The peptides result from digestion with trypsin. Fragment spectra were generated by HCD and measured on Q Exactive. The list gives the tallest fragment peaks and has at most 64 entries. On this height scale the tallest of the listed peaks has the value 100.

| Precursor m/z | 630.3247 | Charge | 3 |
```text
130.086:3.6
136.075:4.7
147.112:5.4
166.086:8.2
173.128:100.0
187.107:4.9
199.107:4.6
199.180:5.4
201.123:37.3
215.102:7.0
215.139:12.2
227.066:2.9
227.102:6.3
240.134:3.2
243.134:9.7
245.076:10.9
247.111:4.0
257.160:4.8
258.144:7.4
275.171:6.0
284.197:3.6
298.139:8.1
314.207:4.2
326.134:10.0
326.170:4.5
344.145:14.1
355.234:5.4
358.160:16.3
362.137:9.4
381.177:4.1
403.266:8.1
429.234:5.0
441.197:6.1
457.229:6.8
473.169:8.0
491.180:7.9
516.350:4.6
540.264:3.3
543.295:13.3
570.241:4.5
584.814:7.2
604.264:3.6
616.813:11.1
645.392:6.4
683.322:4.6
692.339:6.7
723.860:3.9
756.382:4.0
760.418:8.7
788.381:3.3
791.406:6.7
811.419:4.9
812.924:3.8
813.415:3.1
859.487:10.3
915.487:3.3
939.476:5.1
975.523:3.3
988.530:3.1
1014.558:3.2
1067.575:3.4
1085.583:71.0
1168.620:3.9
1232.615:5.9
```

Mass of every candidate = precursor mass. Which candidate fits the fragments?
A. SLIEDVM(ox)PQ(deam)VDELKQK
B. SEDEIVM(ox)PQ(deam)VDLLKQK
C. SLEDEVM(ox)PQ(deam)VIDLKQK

The answer is A, SLIEDVM(ox)PQ(deam)VDELKQK.

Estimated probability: 99%
Identified fragments: y1 147.112, y2 275.171, y3 403.266, y4 516.350, y5 645.392, y6 760.418, y7 859.487, y8 988.530, y9 1085.583, y9 2+ 543.295, y10 1232.615, y10 2+ 616.813, y12 2+ 723.860, y13 2+ 788.381, b2 201.123, b3 314.207, y1-NH3 130.086, y2-H2O 257.160, y2-NH3 258.144, y9-H2O 1067.575, y10-CH4SO 1168.620, y10-CH4SO 2+ 584.814, y13-CH4SO 2+ 756.382, b5-H2O 540.264, a2 173.128, int. DV-CO 187.107, int. PQ(deam)-CO 199.107, int. DV 215.102, int. IE-CO 215.139, int. ED-H2O 227.066, int. PQ(deam) 227.102, int. IE 243.134, int. ED 245.076, int. VM(ox) 247.111, int. EDV-H2O 326.134, int. PQ(deam)V 326.170, int. EDV 344.145, int. IED 358.160, int. DVM(ox) 362.137, int. PQ(deam)VD 441.197, int. IEDV 457.229, int. EDVM(ox) 491.180, int. PQ(deam)VDE 570.241, int. PQ(deam)VDEL 683.322